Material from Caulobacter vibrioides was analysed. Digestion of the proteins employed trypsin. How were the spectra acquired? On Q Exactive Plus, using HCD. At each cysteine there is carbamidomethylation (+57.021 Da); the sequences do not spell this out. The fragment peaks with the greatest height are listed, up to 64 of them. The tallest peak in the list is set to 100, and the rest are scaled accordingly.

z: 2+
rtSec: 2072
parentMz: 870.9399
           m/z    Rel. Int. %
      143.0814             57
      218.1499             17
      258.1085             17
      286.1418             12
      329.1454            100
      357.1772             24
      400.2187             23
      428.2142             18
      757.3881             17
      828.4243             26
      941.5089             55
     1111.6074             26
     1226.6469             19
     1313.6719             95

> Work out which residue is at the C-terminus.
Lysine, K.

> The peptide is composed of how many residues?
The peptide is 18 residues long.

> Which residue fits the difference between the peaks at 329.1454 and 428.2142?
Delta = 99.0688; match: valine (V) (residue mass 99.0684).

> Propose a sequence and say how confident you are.
AAADVSDGLLADSSHIAK
Confidence: confident, 99%

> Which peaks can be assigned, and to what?
b4+: 329.15
y13+: 1313.67
b2+: 143.08
y9+: 941.51
y11+: 1111.61
y8+: 828.42
int AADV: 357.18
a5+: 400.22
y12+: 1226.65
b5+: 428.21
y2+: 218.15
y7+: 757.39
int AAD: 258.11
int ADV: 286.14

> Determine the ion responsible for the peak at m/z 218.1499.
At m/z 218.1499 the ion is y2+, which denotes the last 2 residues (AK), charge 1+.

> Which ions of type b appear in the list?
b2, b4 and b5.

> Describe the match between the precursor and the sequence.
Expected m/z 870.9418; deviation -2.2 ppm.